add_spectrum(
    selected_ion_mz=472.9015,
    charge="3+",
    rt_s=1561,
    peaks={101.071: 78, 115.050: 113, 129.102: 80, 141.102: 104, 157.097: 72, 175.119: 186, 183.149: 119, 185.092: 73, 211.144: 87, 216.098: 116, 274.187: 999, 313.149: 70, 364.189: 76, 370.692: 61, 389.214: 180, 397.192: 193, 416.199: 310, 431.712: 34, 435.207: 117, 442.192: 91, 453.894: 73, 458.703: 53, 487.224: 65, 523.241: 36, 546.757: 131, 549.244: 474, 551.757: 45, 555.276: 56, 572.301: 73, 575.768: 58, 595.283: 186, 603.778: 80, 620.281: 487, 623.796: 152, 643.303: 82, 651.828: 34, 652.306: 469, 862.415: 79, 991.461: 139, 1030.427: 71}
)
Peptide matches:
- LPSQEK[GG]AC[Carbamidomethyl]DVR [near certain]
PTMs: a diglycine remnant of ubiquitin on K6 and carbamidomethylation on C8; Chemical formula: C57H97N19O21S; Theoretical neutral mass: 1415.6827 Da; Precursor neutral mass: 1415.683 Da
Fragment assignments: 101.071 = imm Q, 157.097 = int. PS-CO, 175.119 = y1, 183.149 = a2, 185.092 = int. PS, 211.144 = b2, 216.098 = int. SQ, 274.187 = y2, 313.149 = int. PSQ, 389.214 = y3, 431.712 = y6++, 435.207 = y10+++, 442.192 = int. PSQE, 487.224 = y7-H2O++, 549.244 = y4, 555.276 = b5, 603.778 = y9++, 620.281 = y5, 643.303 = y10-H2O++, 652.306 = y10++, 862.415 = y6, 991.461 = y7

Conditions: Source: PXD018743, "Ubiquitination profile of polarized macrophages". Sampled organism(s): Mus musculus. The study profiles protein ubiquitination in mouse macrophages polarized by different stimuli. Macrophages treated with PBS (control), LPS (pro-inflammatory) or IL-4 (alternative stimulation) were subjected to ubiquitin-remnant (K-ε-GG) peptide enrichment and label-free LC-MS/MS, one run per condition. Sample details: material: macrophages; treatment: lipopolysaccharide; extract: K-ε-GG ubiquitin remnant peptide enrichment. Digestion was done with trypsin. Measured on Q Exactive (HCD).